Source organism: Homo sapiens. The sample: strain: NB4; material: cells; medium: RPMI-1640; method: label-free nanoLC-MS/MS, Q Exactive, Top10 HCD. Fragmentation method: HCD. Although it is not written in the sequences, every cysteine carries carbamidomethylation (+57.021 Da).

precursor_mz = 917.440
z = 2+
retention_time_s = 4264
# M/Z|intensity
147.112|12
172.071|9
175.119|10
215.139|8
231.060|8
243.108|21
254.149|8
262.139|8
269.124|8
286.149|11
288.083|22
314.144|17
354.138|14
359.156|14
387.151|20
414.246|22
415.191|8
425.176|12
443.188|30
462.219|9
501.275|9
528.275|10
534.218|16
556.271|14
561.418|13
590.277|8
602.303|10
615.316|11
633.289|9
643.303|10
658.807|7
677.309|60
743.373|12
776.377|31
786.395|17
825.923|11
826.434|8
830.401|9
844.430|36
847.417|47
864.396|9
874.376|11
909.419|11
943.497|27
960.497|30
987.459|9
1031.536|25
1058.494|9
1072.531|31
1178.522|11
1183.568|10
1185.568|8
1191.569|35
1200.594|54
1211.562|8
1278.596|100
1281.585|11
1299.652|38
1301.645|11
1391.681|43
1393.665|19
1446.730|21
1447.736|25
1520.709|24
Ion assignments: y1+ +K = 147.112, y2+ +D = 262.139, y4+ +EA = 462.219, y5+ +Q = 590.277, y6+ +S = 677.309, y7+ +V = 776.377, y8+ +A = 847.417, y9+ +L = 960.497, y10+ +A = 1031.536, y11+ +C = 1191.569, y12+ +S = 1278.596, y13+ +I = 1391.681, b3+ +GGG = 172.071, b4+ +A = 243.108, b5+ +A = 314.144, b6+ +E = 443.188, b7+ +I = 556.271, b8+ +S = 643.303, b10+ +CA = 874.376, b11+ +L = 987.459, b12+ +A = 1058.494, b6-H2O+ = 425.176, a5+ = 286.149, a6+ = 415.191, a7+ = 528.275
Candidates, best first:
#1 GGGAAEISCALAVSQEADK: confident, 99%
Modified residues: only the fixed ones; Theoretical neutral mass: 1832.8574 Da; Share of listed intensity explained: 48%; Bond coverage: 15 of 18; Organism: Homo sapiens; Observed mass: 1832.865 Da; Residues whose order the peaks leave open: E16-A17